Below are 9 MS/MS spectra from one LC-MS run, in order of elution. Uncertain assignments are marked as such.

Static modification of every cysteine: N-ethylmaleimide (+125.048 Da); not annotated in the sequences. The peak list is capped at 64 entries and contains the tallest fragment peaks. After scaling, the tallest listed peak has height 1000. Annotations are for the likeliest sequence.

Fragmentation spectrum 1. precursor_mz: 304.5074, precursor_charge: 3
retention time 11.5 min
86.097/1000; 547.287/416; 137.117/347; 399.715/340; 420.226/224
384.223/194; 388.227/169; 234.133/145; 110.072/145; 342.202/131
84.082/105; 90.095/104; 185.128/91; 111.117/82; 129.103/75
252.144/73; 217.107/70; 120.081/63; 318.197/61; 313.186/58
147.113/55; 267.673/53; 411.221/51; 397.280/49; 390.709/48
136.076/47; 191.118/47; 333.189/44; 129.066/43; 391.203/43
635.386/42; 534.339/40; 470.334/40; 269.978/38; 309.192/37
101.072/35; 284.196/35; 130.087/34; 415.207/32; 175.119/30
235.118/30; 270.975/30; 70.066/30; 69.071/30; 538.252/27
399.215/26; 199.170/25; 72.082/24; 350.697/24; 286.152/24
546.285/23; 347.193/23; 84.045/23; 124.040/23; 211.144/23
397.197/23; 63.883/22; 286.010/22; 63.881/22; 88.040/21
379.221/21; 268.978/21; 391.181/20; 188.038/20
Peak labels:
185.128 → y1 +R(+10)
313.186 → y2 +Q
384.223 → y3 +A
547.287 → y4 +Y
342.202 → y5++ +K(+8)
399.715 → y6++ +D
390.709 → y6-H2O++
391.203 → y6-NH3++
252.144 → DK(+8) internal
415.207 → DK(+8)Y internal
84.045 → imm. Q-NH3
86.097 → imm. L/I
88.040 → imm. D
101.072 → imm. Q
136.076 → imm. Y
Match: LDK(+8)YAQR(+10) (firm)
Bond coverage: 6 of 6
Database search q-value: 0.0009

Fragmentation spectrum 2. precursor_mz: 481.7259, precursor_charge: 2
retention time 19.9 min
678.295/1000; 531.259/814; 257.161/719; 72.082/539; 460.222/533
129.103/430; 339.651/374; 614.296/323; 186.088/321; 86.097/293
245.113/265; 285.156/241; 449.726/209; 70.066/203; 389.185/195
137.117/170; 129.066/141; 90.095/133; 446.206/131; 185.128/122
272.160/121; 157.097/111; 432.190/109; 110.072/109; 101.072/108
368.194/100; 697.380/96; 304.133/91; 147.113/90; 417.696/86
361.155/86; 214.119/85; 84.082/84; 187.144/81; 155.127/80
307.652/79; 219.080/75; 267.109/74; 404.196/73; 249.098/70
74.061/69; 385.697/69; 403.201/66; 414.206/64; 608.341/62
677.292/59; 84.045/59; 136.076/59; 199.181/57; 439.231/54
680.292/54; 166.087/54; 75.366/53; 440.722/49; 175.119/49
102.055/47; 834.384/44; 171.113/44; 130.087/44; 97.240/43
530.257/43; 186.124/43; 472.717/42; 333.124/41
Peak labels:
185.128 → y1 +R(+10)
272.160 → y2 +S
403.201 → y3 +M
460.222 → y4 +G
531.259 → y5 +A
678.295 → y6 +M(ox)
339.651 → y6++
389.185 → y7++ +V
834.384 → y8 +G
417.696 → y8++
446.206 → y9++ +G
129.066 → b2 +AG
186.088 → b3 +G
285.156 → b4 +V
432.190 → b5 +M(ox)
614.296 → y6-CH4SO
307.652 → y6-CH4SO++
385.697 → y8-CH4SO++
414.206 → y9-CH4SO++
368.194 → b5-CH4SO
439.231 → b6-CH4SO
101.072 → a2
257.161 → a4
404.196 → a5
449.726 → parent-CH4SO++
472.717 → parent-H2O++
129.103 → GV-CO internal
157.097 → GV internal
214.119 → GGV internal
219.080 → M(ox)A internal
304.133 → GVM(ox) internal
361.155 → GGVM(ox) internal
72.082 → imm. V
Match: AGGVM(ox)AGMSR(+10) (firm)
Bond coverage: 9 of 9
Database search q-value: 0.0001
Source protein: Dipeptidase B, isoform A (Dip-B, Q9VFQ9)
Residues: 269-278

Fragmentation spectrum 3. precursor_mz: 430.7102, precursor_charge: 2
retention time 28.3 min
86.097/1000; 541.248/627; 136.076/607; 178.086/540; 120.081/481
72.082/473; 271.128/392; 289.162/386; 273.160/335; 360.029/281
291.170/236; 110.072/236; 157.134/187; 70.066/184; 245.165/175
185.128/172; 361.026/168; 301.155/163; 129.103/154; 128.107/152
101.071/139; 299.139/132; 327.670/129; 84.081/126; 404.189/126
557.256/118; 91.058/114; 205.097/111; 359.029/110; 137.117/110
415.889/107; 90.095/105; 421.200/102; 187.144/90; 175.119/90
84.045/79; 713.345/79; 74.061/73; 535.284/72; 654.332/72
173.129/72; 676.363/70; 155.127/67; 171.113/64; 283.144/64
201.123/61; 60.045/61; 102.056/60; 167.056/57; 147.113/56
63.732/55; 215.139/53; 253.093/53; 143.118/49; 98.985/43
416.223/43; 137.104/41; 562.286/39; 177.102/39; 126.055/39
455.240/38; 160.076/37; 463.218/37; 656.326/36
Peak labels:
185.128 → y1 +R(+10)
557.256 → y4 +QED
656.326 → y5 +V
713.345 → y6 +G
205.097 → b2 +FG
177.102 → a2
72.082 → imm. V
84.045 → imm. E-H2O
101.071 → imm. Q
102.056 → imm. E
120.081 → imm. F
Match: FGVQEDR(+10) (tentative)

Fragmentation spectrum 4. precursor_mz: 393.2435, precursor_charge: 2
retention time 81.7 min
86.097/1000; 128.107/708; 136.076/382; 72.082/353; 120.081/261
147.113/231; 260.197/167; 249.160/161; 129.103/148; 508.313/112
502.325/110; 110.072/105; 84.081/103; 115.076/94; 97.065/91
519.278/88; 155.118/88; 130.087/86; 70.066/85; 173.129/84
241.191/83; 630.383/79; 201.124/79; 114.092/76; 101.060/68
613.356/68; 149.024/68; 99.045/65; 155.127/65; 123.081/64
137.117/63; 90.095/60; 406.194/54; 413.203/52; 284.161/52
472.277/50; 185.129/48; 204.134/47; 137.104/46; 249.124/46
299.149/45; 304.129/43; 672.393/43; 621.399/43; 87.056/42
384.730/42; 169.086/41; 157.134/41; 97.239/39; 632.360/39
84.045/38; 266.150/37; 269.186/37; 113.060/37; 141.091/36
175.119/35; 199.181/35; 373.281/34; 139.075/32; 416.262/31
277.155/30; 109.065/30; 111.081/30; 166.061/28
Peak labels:
147.113 → y1 +K
260.197 → y2 +L
373.281 → y3 +L
502.325 → y4 +E
284.161 → b3 +SPV
413.203 → b4 +E
129.103 → y1-H2O
130.087 → y1-NH3
266.150 → b3-H2O
384.730 → parent-NH3++
70.066 → imm. P
72.082 → imm. V
84.045 → imm. E-H2O
84.081 → imm. K-NH3
86.097 → imm. L/I
Match: SPVELLK (tentative)

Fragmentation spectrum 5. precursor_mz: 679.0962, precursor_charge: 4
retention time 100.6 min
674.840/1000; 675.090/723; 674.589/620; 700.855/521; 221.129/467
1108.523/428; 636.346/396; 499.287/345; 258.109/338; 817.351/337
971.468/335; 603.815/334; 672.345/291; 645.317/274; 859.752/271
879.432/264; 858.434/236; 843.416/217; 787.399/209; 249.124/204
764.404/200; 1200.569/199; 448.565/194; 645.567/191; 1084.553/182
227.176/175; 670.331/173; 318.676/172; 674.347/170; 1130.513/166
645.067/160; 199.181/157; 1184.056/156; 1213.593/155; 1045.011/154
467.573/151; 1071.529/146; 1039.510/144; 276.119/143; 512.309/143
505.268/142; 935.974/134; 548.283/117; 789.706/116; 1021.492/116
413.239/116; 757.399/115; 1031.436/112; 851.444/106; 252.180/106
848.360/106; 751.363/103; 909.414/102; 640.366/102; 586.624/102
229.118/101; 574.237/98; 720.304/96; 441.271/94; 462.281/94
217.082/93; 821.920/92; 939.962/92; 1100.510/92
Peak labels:
499.287 → y4
636.346 → y5 +H
318.676 → y5++
764.404 → y6 +Q
603.815 → y11++
672.345 → y12++ +H
448.565 → y12+++
700.855 → y13++ +G
467.573 → y13+++
757.399 → y14++ +I
505.268 → y14+++
821.920 → y15++ +E
548.283 → y15+++
879.432 → y16++ +D
586.624 → y16+++
935.974 → y17++ +L
1045.011 → y19++ +SM
751.363 → y20+++ +Y
1184.056 → y21++ +D
789.706 → y21+++
859.752 → y23+++ +PI
645.067 → y23++++
462.281 → b4
843.416 → b7 +YSM
1071.529 → b9 +LD
1200.569 → b10 +E
939.962 → b17++
1039.510 → b19++ +AQ
674.589 → parent-H2O++++
674.840 → parent-NH3++++
229.118 → ID internal
645.317 → y23++++ iso1
645.567 → y23++++ iso2
675.090 → parent-NH3++++ iso1
Match: K(+8)PIDYSMLDEIGHGINSAQHSQVR(+10) (firm)
Bond coverage: 15 of 23
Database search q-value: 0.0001
Source protein: Abelson interacting protein, isoform D (Abi, A0A0B4K774)
Residues: 151-174

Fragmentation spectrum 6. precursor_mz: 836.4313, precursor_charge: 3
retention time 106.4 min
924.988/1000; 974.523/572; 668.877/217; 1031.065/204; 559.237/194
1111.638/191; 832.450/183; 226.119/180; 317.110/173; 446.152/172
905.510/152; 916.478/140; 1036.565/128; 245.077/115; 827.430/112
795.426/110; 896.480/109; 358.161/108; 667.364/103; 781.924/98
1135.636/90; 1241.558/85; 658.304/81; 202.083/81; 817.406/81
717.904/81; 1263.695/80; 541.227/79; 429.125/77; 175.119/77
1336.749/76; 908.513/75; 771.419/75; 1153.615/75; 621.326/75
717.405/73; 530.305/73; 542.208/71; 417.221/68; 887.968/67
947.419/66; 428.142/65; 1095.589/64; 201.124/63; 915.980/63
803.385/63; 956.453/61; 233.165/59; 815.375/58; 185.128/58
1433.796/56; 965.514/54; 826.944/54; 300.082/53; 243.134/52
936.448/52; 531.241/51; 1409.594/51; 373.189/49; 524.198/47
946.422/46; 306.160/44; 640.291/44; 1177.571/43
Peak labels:
175.119 → y1 +R
417.221 → y3 +QN
530.305 → y4 +L
667.364 → y5 +H
795.426 → y6 +Q
908.513 → y7 +I
1036.565 → y8 +Q
1135.636 → y9 +V
1263.695 → y10 +Q
1433.796 → y12 +GL
717.405 → y12++
781.924 → y13++ +E
832.450 → y14++ +T
896.480 → y15++ +Q
924.988 → y16++ +G
974.523 → y17++ +V
1031.065 → y18++ +L
1095.589 → y19++ +E
202.083 → b2 +SN
317.110 → b3 +D
446.152 → b4 +E
559.237 → b5 +L
658.304 → b6 +V
887.968 → y15-NH3++
915.980 → y16-H2O++
916.478 → y16-NH3++
965.514 → y17-H2O++
300.082 → b3-NH3
428.142 → b4-H2O
429.125 → b4-NH3
541.227 → b5-H2O
542.208 → b5-NH3
640.291 → b6-H2O
531.241 → a5
243.134 → EL internal
245.077 → DE internal
358.161 → DEL internal
717.904 → y12++ iso1
Match: SNDELVGQTEGLQVQIQHLQNR as its M+1 isotope (firm)
Bond coverage: 18 of 21
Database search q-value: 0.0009

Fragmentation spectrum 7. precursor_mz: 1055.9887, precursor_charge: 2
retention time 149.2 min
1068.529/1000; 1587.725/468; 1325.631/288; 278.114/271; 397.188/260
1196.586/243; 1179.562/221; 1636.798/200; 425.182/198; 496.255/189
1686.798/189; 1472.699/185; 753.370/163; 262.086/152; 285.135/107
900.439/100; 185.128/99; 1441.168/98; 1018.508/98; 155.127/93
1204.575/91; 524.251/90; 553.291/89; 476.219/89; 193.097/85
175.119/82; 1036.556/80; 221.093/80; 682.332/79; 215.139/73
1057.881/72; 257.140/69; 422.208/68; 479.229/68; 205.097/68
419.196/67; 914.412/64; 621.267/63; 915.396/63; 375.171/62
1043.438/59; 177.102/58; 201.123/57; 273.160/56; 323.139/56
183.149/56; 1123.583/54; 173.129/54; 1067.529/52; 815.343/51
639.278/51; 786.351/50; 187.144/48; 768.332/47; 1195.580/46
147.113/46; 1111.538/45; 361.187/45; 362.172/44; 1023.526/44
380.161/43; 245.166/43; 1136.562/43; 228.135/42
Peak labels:
155.127 → y1 +K(+8)
553.291 → y4 +CAV
682.332 → y5 +E
753.370 → y6 +A
900.439 → y7 +F
1068.529 → y9 +PA
1196.586 → y10 +Q
1325.631 → y11 +E
1472.699 → y12 +F
1587.725 → y13 +D
1686.798 → y14 +V
221.093 → b2 +GY
278.114 → b3 +G
425.182 → b4 +F
524.251 → b5 +V
639.278 → b6 +D
786.351 → b7 +F
915.396 → b8 +E
1179.562 → y10-NH3
621.267 → b6-H2O
768.332 → b7-H2O
193.097 → a2
397.188 → a4
496.255 → a5
177.102 → GF-CO internal
205.097 → GF internal
362.172 → FVD internal
419.196 → GFVD internal
Match: GYGFVDFEQPAFAECAVK(+8) (firm)
Bond coverage: 13 of 17
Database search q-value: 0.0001
Source protein: Protein alan shepard (shep, Q8MSV2)
Residues: 285-302

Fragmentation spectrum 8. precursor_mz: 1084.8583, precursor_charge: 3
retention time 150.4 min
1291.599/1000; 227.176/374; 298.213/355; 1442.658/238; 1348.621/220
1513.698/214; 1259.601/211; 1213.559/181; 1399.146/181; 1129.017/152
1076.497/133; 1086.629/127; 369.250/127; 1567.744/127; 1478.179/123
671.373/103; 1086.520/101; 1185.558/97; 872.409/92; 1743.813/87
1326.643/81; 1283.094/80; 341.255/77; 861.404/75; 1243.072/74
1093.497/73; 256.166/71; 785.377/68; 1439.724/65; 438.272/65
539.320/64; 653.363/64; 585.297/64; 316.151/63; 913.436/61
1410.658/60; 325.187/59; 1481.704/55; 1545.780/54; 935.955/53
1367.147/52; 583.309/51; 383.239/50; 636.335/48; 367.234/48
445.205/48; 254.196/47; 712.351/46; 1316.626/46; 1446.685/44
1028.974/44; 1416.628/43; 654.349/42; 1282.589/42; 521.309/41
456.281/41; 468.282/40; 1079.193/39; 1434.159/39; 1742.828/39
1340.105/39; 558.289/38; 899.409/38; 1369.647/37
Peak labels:
254.196 → y2 +VK(+8)
383.239 → y3 +E
585.297 → y5 +SD
785.377 → y7 +AE
913.436 → y8 +Q
1076.497 → y9 +Y
1213.559 → y10 +H
1326.643 → y11 +L
1439.724 → y12 +L
1028.974 → y16++
1093.497 → y17++ +E
1129.017 → y18++ +A
1185.558 → y19++ +L
1243.072 → y20++ +D
1291.599 → y21++ +P
1348.621 → y22++ +N
1399.146 → y23++ +T
1442.658 → y24++ +S
1478.179 → y25++ +A
1513.698 → y26++ +A
227.176 → b2 +IL
298.213 → b3 +A
369.250 → b4 +A
456.281 → b5 +S
671.373 → b7 +TN
1259.601 → y21-CH4SO++
1282.589 → y21-H2O++
1283.094 → y21-NH3++
1316.626 → y22-CH4SO++
1340.105 → y22-NH3++
1367.147 → y23-CH4SO++
1410.658 → y24-CH4SO++
1434.159 → y24-NH3++
1481.704 → y26-CH4SO++
438.272 → b5-H2O
539.320 → b6-H2O
653.363 → b7-H2O
654.349 → b7-NH3
1369.647 → b24-NH3++
341.255 → a4
256.166 → LAA internal
Match: ILAASTNPDLAEM(ox)CLELLHYQAESDEVK(+8) (firm)
Bond coverage: 20 of 27
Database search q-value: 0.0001
Source protein: GTPase-GDP dissociation stimulator vimar (vimar, A1Z6S7)
Residues: 233-260

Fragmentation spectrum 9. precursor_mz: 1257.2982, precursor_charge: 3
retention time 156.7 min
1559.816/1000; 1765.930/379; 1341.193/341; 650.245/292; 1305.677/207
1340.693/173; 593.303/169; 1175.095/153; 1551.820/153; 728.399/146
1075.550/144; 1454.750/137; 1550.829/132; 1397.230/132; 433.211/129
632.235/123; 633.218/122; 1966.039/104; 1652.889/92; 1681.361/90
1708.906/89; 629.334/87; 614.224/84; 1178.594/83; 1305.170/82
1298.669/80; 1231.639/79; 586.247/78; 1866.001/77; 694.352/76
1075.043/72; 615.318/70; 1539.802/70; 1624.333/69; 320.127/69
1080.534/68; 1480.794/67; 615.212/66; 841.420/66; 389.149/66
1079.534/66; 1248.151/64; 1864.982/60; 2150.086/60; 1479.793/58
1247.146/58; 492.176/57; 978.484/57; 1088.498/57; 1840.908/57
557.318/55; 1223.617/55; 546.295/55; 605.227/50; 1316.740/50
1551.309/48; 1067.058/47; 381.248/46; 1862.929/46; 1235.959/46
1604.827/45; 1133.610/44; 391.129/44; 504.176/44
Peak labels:
593.303 → y5
694.352 → y6 +T
841.420 → y7 +F
978.484 → y8 +H
1079.534 → y9 +T
1178.594 → y10 +V
1604.827 → y14
1075.043 → y19++
1175.095 → y21++ +TV
1231.639 → y22++ +I
1305.170 → y23++ +F
1340.693 → y24++ +A
1397.230 → y25++ +I
1454.750 → y26++ +D
1559.816 → y28++ +PL
1624.333 → y29++ +E
1681.361 → y30++ +N
650.245 → b6
1088.498 → b10
1550.829 → y28-H2O++
1551.309 → y28-NH3++
389.149 → b4-H2O
504.176 → b5-NH3
586.247 → b6-CH4SO
632.235 → b6-H2O
633.218 → b6-NH3
391.129 → M(ox)NE internal
492.176 → TM(ox)NE internal
1075.550 → y19++ iso1
1080.534 → y9 iso1
1305.677 → y23++ iso1
1341.193 → y24++ iso1
1551.820 → y28-NH3++ iso1
Match: ASTM(ox)NEPLDIAFITVSTVQEAQNIVTHFTPGTYR as its M+2 isotope (firm)
Bond coverage: 17 of 33
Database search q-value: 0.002
Source protein: Mechanosensitive cation channel Tmem63 (Tmem63, Q6NP91)
Residues: 337-370

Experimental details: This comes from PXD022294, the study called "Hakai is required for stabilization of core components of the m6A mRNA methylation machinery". This sample is of Drosophila melanogaster origin. Experimental condition: strain: S2R+; material: cells; silac mix: Hakai knockdown (heavy) vs lacZ control knockdown (light), forward. The proteins had been digested by trypsin. Instrument: Q Exactive Plus, HCD.